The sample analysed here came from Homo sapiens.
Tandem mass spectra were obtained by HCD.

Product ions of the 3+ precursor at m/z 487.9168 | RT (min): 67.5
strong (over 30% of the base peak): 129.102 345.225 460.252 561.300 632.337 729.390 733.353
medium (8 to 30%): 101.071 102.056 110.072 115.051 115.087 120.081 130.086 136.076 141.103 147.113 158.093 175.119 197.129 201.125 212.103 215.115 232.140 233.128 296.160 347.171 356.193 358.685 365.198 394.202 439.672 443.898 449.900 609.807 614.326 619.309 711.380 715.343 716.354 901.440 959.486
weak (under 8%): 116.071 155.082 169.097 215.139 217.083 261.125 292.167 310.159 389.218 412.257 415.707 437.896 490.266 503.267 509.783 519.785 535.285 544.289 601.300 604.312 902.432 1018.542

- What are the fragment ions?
  y1 175.119 | y2 232.140 | y3 345.225 | y4 460.252 | y5 561.300 | y6 632.337 | y7 729.390 | y7^2 365.198 | y9 959.486 | y10^2 544.289 | y12^3 449.900 | b2 115.051 | b3 212.103 | b5 503.267 | b6 604.312 | b7 733.353 | b8^2 415.707 | b9 901.440 | y1-17 158.093 | y2-17 215.115 | y6-18 614.326 | y7-18 711.380 | y7-18^2 356.193 | y10-18^2 535.285 | b7-18 715.343 | internal-PA-28 141.103 | internal-GP 155.082 | internal-PA 169.097 | internal-TD 217.083 | internal-PY-28 233.128 | internal-PY 261.125 | internal-YK 292.167 | internal-PYK 389.218 | internal-PYKT 490.266 | internal-PYKTE 619.309 | E immonium 102.056 | Y immonium 136.076

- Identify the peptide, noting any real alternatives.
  {"GGPYKTEPATDLGR": "99%"}